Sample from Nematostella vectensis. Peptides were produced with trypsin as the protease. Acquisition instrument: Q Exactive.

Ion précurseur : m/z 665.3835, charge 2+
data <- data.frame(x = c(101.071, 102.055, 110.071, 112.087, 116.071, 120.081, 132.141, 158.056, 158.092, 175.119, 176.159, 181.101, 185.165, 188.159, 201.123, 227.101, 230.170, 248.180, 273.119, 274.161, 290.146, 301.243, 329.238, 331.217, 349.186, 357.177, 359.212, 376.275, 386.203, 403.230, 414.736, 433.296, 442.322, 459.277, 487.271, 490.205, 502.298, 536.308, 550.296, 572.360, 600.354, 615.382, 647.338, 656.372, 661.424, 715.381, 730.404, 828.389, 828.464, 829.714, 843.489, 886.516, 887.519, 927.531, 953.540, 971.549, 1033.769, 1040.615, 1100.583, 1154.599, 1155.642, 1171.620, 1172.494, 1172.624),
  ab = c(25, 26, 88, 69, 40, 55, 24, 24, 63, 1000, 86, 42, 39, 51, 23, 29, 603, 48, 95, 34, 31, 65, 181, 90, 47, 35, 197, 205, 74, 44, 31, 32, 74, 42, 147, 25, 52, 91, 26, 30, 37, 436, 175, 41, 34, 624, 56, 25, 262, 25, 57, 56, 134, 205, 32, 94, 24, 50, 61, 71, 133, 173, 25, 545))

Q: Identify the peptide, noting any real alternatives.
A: [TMT6plex]-EQIDIVLDR, confident, 99%

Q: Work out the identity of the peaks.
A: Imm-Q (101.071); Imm-E (102.055); Imm-R-17 (112.087); y1-17 (158.092); y1 (175.119); intact tag (230.170); y2-17 (273.119); y2 (290.146); a1 (331.217); QID internal (357.177); b1 (359.212); y3-17 (386.203); y3 (403.230); a2 (459.277); b2 (487.271); y4 (502.298); a3 (572.360); b3 (600.354); y5 (615.382); precursor-18^2 (656.372); b4 (715.381); y6 (730.404); b5 (828.464); y7 (843.489); b6 (927.531); y8-18 (953.540); y8 (971.549); b7 (1040.615); b8 (1155.642)

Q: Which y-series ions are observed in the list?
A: y1, y2, y3, y4, y5, y6, y7 and y8.